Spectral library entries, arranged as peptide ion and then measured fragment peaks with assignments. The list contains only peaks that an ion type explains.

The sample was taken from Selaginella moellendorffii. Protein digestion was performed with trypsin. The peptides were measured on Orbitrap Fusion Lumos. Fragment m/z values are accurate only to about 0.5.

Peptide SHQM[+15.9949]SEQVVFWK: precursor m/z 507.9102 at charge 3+
844.58:12% = b7
807.64:26% = y6 13C
806.68:41% = y6
716.47:15% = b6
688.41:28% = b11++
679.61:20% = y5 13C
678.54:45% = y5
595.47:10% = b10++
580.59:19% = y4 13C
579.45:72% = y4
522.05:7% = b9++
480.32:47% = y3
472.45:100% = b8++
422.81:45% = b7++
403.81:18% = y6++
358.79:19% = b6++
290.49:6% = y4++
Estimated probability: 0.99

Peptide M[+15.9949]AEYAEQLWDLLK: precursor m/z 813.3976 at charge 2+
1479.86:16% = b12
1407.92:15% = y11
1279.92:23% = y10 13C
1278.90:86% = y10
1253.87:15% = b10
1138.78:43% = b9
1116.95:14% = y9 13C
1115.80:100% = y9
1045.87:44% = y8 13C
1044.83:76% = y8
915.84:31% = y7
839.49:35% = b7
804.44:41% = precursor-H2O++
787.84:82% = y6
711.59:41% = b6
675.61:17% = y5 13C
674.58:62% = y5
583.47:16% = b5 13C
582.51:34% = b5
511.36:14% = b4
488.42:27% = y4
Estimated probability: 0.99

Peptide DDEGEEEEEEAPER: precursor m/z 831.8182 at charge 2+
1263.62:17% = b11 13C
1262.72:67% = b11
988.55:38% = y8
859.66:33% = y7
823.00:46% = precursor-H2O++
805.39:45% = b7 13C
804.36:100% = b7
730.47:26% = y6
675.25:16% = b6
601.45:18% = y5
472.54:21% = y4
401.25:70% = y3
Estimated probability: 0.99

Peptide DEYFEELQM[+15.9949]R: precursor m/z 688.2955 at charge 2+
1201.76:20% = b9
1132.73:11% = y8 13C
1131.75:19% = y8
1055.70:12% = b8 13C
1054.65:27% = b8
969.65:37% = y7 13C
968.64:92% = y7
927.59:15% = b7 13C
926.63:64% = b7
822.53:29% = y6 13C
821.61:100% = y6
814.62:11% = b6 13C
813.48:32% = b6
795.46:11% = b6-H2O
679.64:62% = precursor-H2O++
675.45:12% = y5-NH3
566.49:99% = y8++
563.48:40% = y4
555.34:31% = b4
450.31:67% = y3
432.43:11% = y3-H2O
408.23:43% = b3
322.30:17% = y2
Estimated probability: 0.99

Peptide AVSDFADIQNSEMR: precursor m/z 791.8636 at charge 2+
1210.88:17% = y10
1064.76:23% = y9 13C
1063.82:34% = y9
993.77:26% = y8 13C
992.61:37% = y8
877.65:18% = y7
819.56:24% = b8
783.15:100% = precursor-H2O++
764.51:43% = y6
636.38:14% = y5
Estimated probability: 0.99